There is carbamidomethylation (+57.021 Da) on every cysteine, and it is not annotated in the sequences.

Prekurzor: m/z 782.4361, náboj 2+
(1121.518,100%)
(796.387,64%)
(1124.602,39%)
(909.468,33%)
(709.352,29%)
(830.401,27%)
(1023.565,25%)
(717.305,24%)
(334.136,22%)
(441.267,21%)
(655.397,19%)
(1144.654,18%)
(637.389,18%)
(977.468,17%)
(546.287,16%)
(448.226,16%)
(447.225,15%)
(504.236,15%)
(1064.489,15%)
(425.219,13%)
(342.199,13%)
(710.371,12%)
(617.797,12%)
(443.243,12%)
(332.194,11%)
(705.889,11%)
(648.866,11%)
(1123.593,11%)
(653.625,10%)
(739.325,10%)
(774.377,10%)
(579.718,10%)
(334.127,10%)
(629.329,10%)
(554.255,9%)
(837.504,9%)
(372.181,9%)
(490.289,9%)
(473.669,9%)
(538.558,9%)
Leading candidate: VELVTLLSYVASNR
Match confidence: 90%
Modifications: none
Chemical formula: C70H118N18O22
Theoretical neutral mass: 1562.8668 Da
Precursor mass error: -5.9 ppm
Explained intensity: 36%
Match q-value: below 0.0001
Stretches of unproven order: V1-L3, T5-L6, A11-R14
Labelled peaks:
(1121.518,100%) <unassigned>
(796.387,64%) <y7>
(1124.602,39%) <unassigned>
(909.468,33%) <y8>
(709.352,29%) <y6>
(830.401,27%) <unassigned>
(1023.565,25%) <unassigned>
(717.305,24%) <unassigned>
(334.136,22%) <unassigned>
(441.267,21%) <b4>
(655.397,19%) <b6>
(1144.654,18%) <unassigned>
(637.389,18%) <b6-18>
(977.468,17%) <unassigned>
(546.287,16%) <y5>
(448.226,16%) <unassigned>
(447.225,15%) <y4>
(504.236,15%) <unassigned>
(1064.489,15%) <unassigned>
(425.219,13%) <unassigned>
(342.199,13%) <b3>
(710.371,12%) <unassigned>
(617.797,12%) <unassigned>
(443.243,12%) <int(ELVT)>
(332.194,11%) <unassigned>
(705.889,11%) <unassigned>
(648.866,11%) <unassigned>
(1123.593,11%) <y10>
(653.625,10%) <unassigned>
(739.325,10%) <unassigned>
(774.377,10%) <unassigned>
(579.718,10%) <unassigned>
(334.127,10%) <unassigned>
(629.329,10%) <unassigned>
(554.255,9%) <unassigned>
(837.504,9%) <b8-18>
(372.181,9%) <int(VASN)>
(490.289,9%) <unassigned>
(473.669,9%) <unassigned>
(538.558,9%) <unassigned>

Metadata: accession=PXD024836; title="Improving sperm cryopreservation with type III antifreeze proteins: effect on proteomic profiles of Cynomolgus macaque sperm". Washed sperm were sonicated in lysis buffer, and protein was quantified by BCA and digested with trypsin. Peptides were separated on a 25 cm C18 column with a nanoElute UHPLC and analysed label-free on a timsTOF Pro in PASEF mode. Recorded for this sample: organism: Macaca fascicularis; material: sperm. The digestion used trypsin. Run on timsTOF Pro.